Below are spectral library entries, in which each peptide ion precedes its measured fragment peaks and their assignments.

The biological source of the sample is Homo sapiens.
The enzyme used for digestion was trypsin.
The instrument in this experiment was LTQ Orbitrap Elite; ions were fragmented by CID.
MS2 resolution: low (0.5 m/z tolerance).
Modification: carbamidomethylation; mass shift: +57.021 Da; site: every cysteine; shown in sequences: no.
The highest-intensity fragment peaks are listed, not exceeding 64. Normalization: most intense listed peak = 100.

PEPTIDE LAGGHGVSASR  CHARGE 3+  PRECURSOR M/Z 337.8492
86.27 7
129.15 2
157.10 13 a2 or y1-H2O
185.08 14 b2
186.04 2
187.18 3
201.38 1
203.31 1
205.03 2
215.15 2
242.26 1
247.12 1
247.99 1
249.20 1
258.72 1
260.98 2
262.03 2 y2
264.11 1
265.21 2
266.04 5
267.00 1
273.44 2
274.16 1
275.07 1
278.22 1
279.23 1
280.16 2
281.80 2
283.07 1
288.66 2
291.30 2
292.12 2
293.07 4
294.06 4
296.65 2 b7²⁺
298.02 1
300.87 3
302.13 1
307.10 2
309.37 4
310.90 2
313.96 2
319.64 1
343.48 1
346.38 1
357.18 2
359.28 1
383.53 3
392.82 2
395.54 2
404.92 2
405.77 2
413.18 2
414.45 100 y9²⁺
415.69 6
420.29 2
426.19 1
433.97 2
449.80 35 y10²⁺
450.41 8
451.19 2
576.44 1
Assignment confidence: confident